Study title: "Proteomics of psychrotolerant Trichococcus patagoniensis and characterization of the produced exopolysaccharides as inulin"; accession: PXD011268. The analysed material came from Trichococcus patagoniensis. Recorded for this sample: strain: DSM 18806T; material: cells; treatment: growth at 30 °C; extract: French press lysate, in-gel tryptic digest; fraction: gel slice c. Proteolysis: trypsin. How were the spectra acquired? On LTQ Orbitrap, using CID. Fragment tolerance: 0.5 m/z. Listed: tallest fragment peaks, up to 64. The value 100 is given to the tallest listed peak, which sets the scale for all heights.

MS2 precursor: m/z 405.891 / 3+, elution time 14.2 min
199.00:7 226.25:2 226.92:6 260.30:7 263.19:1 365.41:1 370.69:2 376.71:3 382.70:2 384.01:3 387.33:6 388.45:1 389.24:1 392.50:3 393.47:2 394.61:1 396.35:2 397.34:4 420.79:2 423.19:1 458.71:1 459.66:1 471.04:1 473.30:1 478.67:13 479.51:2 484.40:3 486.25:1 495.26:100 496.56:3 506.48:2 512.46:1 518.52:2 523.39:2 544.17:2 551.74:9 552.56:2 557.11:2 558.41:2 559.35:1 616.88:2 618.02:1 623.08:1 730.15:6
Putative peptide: ILADAN(deam)GKGDIK
Probability: 75%
Annotated peaks: [(260.30, "y2"), (495.26, "y10++"), (551.74, "y11++"), (484.40, "b5"), (478.67, "b10++")]